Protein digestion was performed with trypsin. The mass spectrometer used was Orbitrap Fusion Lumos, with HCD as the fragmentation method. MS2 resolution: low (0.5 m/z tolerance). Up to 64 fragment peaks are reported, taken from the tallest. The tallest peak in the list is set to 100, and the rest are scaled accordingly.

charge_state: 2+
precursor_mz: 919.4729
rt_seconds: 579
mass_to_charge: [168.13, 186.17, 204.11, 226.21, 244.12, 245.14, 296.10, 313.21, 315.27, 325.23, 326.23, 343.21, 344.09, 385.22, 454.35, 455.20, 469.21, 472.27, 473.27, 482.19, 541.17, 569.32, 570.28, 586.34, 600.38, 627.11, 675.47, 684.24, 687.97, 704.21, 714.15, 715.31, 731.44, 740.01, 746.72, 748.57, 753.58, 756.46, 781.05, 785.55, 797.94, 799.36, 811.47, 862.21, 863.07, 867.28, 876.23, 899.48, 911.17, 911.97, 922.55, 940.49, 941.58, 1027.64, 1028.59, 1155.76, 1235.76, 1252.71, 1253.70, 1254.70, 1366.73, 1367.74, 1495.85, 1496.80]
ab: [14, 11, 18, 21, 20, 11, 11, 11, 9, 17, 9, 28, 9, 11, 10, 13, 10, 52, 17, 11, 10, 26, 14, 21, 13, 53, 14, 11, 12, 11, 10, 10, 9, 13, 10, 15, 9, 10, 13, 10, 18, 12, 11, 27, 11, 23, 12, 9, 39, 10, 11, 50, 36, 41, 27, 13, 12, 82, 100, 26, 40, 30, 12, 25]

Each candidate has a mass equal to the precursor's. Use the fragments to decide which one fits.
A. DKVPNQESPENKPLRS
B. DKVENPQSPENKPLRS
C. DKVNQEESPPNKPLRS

Answer: B
Ion matches (b and y): 15 for A, 19 for B and 17 for C.

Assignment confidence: 99%
Labelled peaks: 226.21 b2-H2O, 244.12 b2, 315.27 a3, 325.23 b3-H2O, 343.21 b3, 454.35 b4-H2O or y4-H2O, 455.20 b4-NH3, 472.27 y4 or b4, 569.32 b5-NH3, 586.34 b5, 600.38 y5, 627.11 y11 2+, 748.57 y13 2+, 797.94 y14 2+, 811.47 b7, 862.21 y15 2+, 922.55 y8-H2O, 940.49 y8, 941.58 y8 M+1, 1027.64 y9, 1028.59 y9 M+1, 1155.76 y10, 1252.71 y11, 1366.73 y12, 1367.74 y12 M+1, 1495.85 y13